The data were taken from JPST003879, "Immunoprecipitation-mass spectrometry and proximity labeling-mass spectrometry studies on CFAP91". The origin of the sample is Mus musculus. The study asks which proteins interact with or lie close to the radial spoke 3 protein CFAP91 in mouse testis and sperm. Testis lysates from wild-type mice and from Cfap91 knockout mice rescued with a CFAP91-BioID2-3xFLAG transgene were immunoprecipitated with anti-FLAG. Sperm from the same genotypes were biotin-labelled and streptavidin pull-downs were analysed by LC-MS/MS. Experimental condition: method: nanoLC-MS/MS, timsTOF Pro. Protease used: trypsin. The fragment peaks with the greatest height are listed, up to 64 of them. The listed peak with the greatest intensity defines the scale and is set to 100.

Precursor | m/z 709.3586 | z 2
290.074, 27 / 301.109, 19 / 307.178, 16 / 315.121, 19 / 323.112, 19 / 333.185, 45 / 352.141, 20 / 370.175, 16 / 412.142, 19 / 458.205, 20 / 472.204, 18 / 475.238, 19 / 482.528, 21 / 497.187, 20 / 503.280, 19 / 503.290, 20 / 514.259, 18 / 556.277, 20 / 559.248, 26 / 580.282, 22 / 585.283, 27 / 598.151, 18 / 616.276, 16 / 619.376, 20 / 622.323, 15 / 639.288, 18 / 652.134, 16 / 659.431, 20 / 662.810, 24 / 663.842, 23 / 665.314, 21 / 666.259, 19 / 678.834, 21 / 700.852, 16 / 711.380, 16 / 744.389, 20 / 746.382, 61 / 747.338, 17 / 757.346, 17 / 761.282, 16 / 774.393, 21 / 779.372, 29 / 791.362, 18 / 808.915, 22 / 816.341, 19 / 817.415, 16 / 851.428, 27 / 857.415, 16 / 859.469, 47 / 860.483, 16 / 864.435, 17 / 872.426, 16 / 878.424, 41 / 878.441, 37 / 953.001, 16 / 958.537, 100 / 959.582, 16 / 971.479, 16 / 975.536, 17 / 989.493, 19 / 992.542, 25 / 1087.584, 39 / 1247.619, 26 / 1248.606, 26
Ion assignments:
y2 333.19
y4 503.29
y6 746.38
y7 859.47
y8 958.54
y9 1087.58
y10 1247.62
b4 559.25
parent-NH3²⁺ 700.85
Best match: [Carbamidomethyl]-IC[Carbamidomethyl]EVINEAVWK
Confidence in the match: 80%
Runners-up: none